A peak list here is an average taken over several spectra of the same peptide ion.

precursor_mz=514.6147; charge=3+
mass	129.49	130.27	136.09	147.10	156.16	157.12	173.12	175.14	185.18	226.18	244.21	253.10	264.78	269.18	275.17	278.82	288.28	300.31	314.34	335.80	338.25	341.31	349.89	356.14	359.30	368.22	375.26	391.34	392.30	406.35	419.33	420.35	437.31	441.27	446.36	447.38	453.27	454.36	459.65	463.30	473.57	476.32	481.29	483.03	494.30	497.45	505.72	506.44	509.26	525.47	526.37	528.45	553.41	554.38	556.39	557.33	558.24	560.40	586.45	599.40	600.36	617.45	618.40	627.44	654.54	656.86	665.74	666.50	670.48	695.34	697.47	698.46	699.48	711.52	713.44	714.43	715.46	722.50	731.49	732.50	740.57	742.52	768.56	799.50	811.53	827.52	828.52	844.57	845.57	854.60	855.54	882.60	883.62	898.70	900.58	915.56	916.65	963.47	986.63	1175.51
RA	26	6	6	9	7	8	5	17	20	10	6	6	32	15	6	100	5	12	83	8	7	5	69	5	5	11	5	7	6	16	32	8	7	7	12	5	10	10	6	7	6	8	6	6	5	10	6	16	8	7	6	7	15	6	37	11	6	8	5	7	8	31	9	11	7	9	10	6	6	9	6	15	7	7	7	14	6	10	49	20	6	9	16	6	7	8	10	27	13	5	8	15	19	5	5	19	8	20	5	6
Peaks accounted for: 175.14 y1 +R | 359.30 y3 +LA | 446.36 y4 +S | 560.40 y5 +N | 617.45 y6 +G | 731.49 y7 +N | 844.57 y8 +L | 915.56 y9 +A | 986.63 y10 +A | 419.33 b3 +RVY | 556.39 b4 +H | 278.82 b4++ | 627.44 b5 +A | 314.34 b5++ | 698.46 b6 +A | 349.89 b6++ | 811.53 b7 +L | 406.35 b7++ | 463.30 b8++ +N | 157.12 y1-H2O | 341.31 y3-H2O | 600.36 y6-NH3 | 713.44 y7-H2O | 714.43 y7-NH3 | 827.52 y8-NH3 | 553.41 y11-H2O++ | 454.36 b8-H2O++ | 391.34 a3 | 670.48 a6 | 136.09 Imm-Y | 420.35 b3 iso1 | 557.33 b4 iso1 | 618.40 y6 iso1 | 699.48 b6 iso1 | 715.46 y7-NH3 iso1 | 732.50 y7 iso1 | 845.57 y8 iso1 | 916.65 y9 iso1
Potential peptides:
1. RVYHAALNGNSLAR | firm
Modifications: none
Chemical formula: C66H108N24O19
Theoretical neutral mass: 1540.8223 Da
Order not shown by the fragments: R1-Y3, L12-A13

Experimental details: The origin of the sample is Zea mays. For these spectra the fragmentation method was HCD. Expect fragment mass errors of up to 0.5 m/z.